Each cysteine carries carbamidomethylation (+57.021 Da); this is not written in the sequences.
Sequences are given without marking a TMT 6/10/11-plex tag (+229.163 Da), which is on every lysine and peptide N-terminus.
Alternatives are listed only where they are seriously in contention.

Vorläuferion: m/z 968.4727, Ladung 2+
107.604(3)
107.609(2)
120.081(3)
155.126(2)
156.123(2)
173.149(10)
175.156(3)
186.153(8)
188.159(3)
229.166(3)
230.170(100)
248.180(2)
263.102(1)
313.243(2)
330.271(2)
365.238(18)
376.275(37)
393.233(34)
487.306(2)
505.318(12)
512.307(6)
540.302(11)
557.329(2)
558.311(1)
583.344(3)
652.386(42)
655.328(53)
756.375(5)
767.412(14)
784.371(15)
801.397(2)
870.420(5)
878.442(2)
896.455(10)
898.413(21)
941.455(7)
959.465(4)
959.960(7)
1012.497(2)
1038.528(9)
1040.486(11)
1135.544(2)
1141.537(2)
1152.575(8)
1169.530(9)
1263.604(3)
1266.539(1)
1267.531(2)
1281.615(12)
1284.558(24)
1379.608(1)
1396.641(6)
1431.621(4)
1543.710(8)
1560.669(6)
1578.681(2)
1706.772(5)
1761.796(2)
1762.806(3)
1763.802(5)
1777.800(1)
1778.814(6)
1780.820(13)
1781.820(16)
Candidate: YFDENAAEDFEK
Confidence: near certain
Other candidates: none
Chemical formula: C82[13C]8H128N16[15N]2O29
Calculated mass: 1934.9304 Da
Mass error: +0.2 ppm
Backbone bonds with an ion: 10 of 11
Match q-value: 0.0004
Protein: Ubiquitin carboxyl-terminal hydrolase 15 (Usp15, Q9R085)
Taxon: Rattus norvegicus
Precursor neutral mass: 1934.931 Da
Matched peaks: 376.28 y1+ | 505.32 y2+ | 652.39 y3+ | 767.41 y4+ | 896.46 y5+ | 1038.53 y7+ | 1152.58 y8+ | 1281.62 y9+ | 1396.64 y10+ | 1543.71 y11+ | 393.23 b1+ | 540.30 b2+ | 655.33 b3+ | 784.37 b4+ | 898.41 b5+ | 1040.49 b7+ | 1169.53 b8+ | 1284.56 b9+ | 1431.62 b10+ | 1560.67 b11+ | 487.31 y2-H2O+ | 878.44 y5-H2O+ | 1135.54 y8-NH3+ | 1263.60 y9-H2O+ | 1379.61 y10-NH3+ | 1266.54 b9-H2O+ | 1267.53 b9-NH3+ | 365.24 a1+ | 512.31 a2+ | 756.38 a4+ | 870.42 a5+ | 1012.50 a7+ | 1141.54 a8+ | 959.47 prec-H2O++ | 959.96 prec-NH3++ | 263.10 int(FD) | 120.08 immonium F | 230.17 tag ion

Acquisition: Species sampled: Rattus norvegicus. The peptides come from proteins digested with trypsin. Acquisition details: instrument Q Exactive, fragmentation HCD.